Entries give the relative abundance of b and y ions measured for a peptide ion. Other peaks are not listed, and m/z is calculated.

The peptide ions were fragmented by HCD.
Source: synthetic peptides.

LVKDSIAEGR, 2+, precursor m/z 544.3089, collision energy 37
747.363 [100.0%](y(7))  632.336 [72.1%](y(6))  875.458 [63.7%](y(8))  438.233 [40.1%](y(8) 2+)  432.220 [23.5%](y(4))  232.140 [23.4%](y(2))  545.304 [11.1%](y(5))  175.119 [8.8%](y(1))
213.160 [8.4%](b(2))  487.767 [6.6%](y(9) 2+)  974.527 [6.3%](y(9))  361.183 [5.6%](y(3))  456.282 [3.6%](b(4))  543.314 [0.9%](b(5))  272.160 [0.8%](b(5) 2+)

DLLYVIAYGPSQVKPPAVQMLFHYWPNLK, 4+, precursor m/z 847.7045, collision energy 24
928.828 [100.0%](y(24) 3+)  342.202 [79.8%](b(3))  813.100 [79.8%](y(21) 3+)  891.133 [76.4%](y(23) 3+)  867.454 [66.3%](y(22) 3+)  961.851 [60.6%](y(25) 3+)  229.118 [59.4%](b(2))  505.266 [49.2%](b(4))
604.334 [45.3%](b(5))  1016.205 [42.2%](y(26) 3+)  794.093 [18.6%](y(20) 3+)  788.455 [18.5%](b(7))  717.418 [16.4%](b(6))  920.982 [10.4%](y(15) 2+)  951.519 [9.2%](b(8))  471.293 [8.1%](y(4))
1053.900 [7.2%](y(27) 3+)  657.372 [4.7%](y(5))  820.435 [4.1%](y(6))  985.029 [3.0%](y(16) 2+)  1008.540 [2.9%](b(9))  1190.635 [2.8%](y(20) 2+)  614.324 [2.7%](y(15) 3+)  957.494 [2.5%](y(7))
479.251 [2.5%](y(7) 2+)  1219.146 [1.9%](y(21) 2+)  1034.564 [1.8%](y(17) 2+)  1300.678 [1.7%](y(22) 2+)  147.113 [1.6%](y(1))  1104.562 [1.6%](y(8))  260.197 [1.6%](y(2))  657.022 [1.4%](y(16) 3+)
552.785 [1.1%](y(8) 2+)  1320.683 [0.9%](b(12))  674.847 [0.9%](y(10) 2+)  1217.647 [0.9%](y(9))  1043.540 [0.8%](b(27) 3+)

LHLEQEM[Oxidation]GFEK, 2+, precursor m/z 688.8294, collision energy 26
251.150 [100.0%](b(2))  1126.509 [89.0%](y(9))  632.287 [72.5%](y(10) 2+)  364.234 [34.7%](b(3))  1013.424 [34.1%](y(8))  884.382 [11.1%](y(7))  493.277 [10.5%](b(4))  1230.546 [7.5%](b(10))
147.113 [6.5%](y(1))  627.281 [5.9%](y(5))  1101.503 [5.7%](b(9))  756.323 [5.4%](y(6))  276.155 [5.3%](y(2))  480.245 [5.2%](y(4))  750.378 [5.0%](b(6))  621.336 [4.7%](b(5))
897.413 [3.8%](b(7))  954.435 [2.8%](b(8))  423.224 [1.4%](y(3))  563.758 [0.9%](y(9) 2+)  1263.567 [0.9%](y(10))  477.721 [0.8%](b(8) 2+)  615.777 [0.6%](b(10) 2+)  449.210 [0.5%](b(7) 2+)

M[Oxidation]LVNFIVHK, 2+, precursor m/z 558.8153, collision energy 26
856.504 [100.0%](y(7))  757.436 [93.6%](y(6))  261.127 [75.4%](b(2))  360.195 [74.7%](b(3))  284.172 [41.2%](y(2))  383.240 [25.1%](y(3))  147.113 [20.3%](y(1))  643.393 [19.7%](y(5))
496.324 [17.6%](y(4))  621.307 [12.0%](b(5))  969.588 [11.5%](y(8))  970.518 [10.1%](b(8))  474.238 [9.0%](b(4))  428.756 [8.9%](y(7) 2+)  734.391 [8.7%](b(6))  833.459 [7.5%](b(7))
485.763 [7.2%](b(8) 2+)  485.298 [2.9%](y(8) 2+)  379.221 [1.5%](y(6) 2+)

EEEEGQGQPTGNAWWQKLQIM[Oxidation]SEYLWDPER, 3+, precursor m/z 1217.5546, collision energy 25
1382.663 [100.0%](y(22) 2+)  401.214 [62.9%](y(3))  1069.522 [30.0%](y(16) 2+)  887.338 [26.8%](b(8))  702.321 [24.6%](y(5))  516.241 [21.9%](y(4))  912.453 [21.8%](y(14) 2+)  1334.137 [21.3%](y(21) 2+)
259.092 [18.6%](b(2))  1475.203 [17.6%](y(24) 2+)  1162.562 [17.3%](y(17) 2+)  815.405 [14.8%](y(6))  1283.613 [13.5%](y(20) 2+)  1194.543 [13.1%](y(9))  1341.578 [12.3%](y(10))  1582.721 [11.2%](y(12))
1255.102 [10.6%](y(19) 2+)  175.119 [10.2%](y(1))

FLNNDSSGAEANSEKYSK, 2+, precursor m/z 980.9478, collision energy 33
397.208 [100.0%](y(3))  1357.623 [95.4%](y(13))  1183.559 [94.6%](y(11))  1270.591 [84.4%](y(12))  1055.500 [69.9%](y(9))  525.303 [69.4%](y(4))  261.160 [68.2%](b(2))  926.458 [65.9%](y(8))
855.421 [52.0%](y(7))  741.378 [47.3%](y(6))  234.145 [46.9%](y(2))  1472.650 [46.5%](y(14))  375.203 [36.4%](b(3))  850.872 [33.9%](y(16) 2+)  654.346 [26.8%](y(5))  1126.537 [21.6%](y(10))
604.273 [18.2%](b(5))  147.113 [18.0%](y(1))  679.315 [17.0%](y(13) 2+)  1586.693 [16.6%](y(15))  907.895 [16.4%](b(17) 2+)

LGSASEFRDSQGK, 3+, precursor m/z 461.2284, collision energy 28
634.797 [100.0%](y(12) 2+)  606.286 [42.0%](y(11) 2+)  527.252 [12.0%](y(9) 2+)  562.770 [10.3%](y(10) 2+)  171.113 [7.7%](b(2))  419.214 [7.0%](y(7) 2+)  419.225 [7.0%](y(4))  204.134 [4.0%](y(2))
837.421 [1.9%](y(7))  147.113 [1.8%](y(1))  1053.496 [1.7%](y(9))  258.145 [1.2%](b(3))  483.736 [1.2%](y(8) 2+)  966.464 [1.0%](y(8))  690.353 [0.8%](y(6))  534.252 [0.6%](y(5))
1124.533 [0.5%](y(10))  618.286 [0.4%](b(12) 2+)  332.193 [0.2%](y(3))  545.257 [0.1%](b(6))  329.182 [0.1%](b(4))